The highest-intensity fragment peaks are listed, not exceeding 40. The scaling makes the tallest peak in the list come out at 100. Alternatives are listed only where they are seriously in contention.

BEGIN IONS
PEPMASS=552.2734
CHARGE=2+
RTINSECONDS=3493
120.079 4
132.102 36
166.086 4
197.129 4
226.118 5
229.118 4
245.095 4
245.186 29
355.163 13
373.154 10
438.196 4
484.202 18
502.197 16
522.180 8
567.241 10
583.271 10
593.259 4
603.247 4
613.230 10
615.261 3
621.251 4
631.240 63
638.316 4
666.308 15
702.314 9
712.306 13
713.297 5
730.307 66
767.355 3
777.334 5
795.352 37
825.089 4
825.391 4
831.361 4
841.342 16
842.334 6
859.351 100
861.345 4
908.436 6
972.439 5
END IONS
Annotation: 132.102 is y1; 226.118 is int(PQ); 229.118 is int(EV); 245.095 is b2; 245.186 is y2; 355.163 is int(PQE); 373.154 is b3; 438.196 is b4-64; 484.202 is int(PQEE); 502.197 is b4; 567.241 is b5-64; 583.271 is int(PQEEV); 603.247 is a5; 613.230 is b5-18; 631.240 is b5; 666.308 is b6-64; 702.314 is a6; 730.307 is b6; 795.352 is b7-64; 831.361 is a7; 841.342 is b7-18; 859.351 is b7; 908.436 is b8-64; 972.439 is b8
Suggested sequence: M[Oxidation]PQEEVELL - very high, 99%
Modified residues: oxidation on M1; Intensity explained: 86%; Bonds covered: 7 of 8; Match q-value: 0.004; Organism: Homo sapiens; Neutral mass: 1102.532 Da; Order taken from the database: M1-P2

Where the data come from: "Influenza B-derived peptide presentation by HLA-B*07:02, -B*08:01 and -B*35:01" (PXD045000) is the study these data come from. The biological material was derived from Homo sapiens. Conditions of this sample: strain: C1R.B*35:01; material: B-lymphoblastoid cells; genotype: transfected with HLA-B*35:01; treatment: uninfected; extract: HLA class I peptides immunopurified with W6/32 antibody; fraction: pool 3. No enzymatic digestion preceded the measurement of these peptides. Spectrometer: Q Exactive.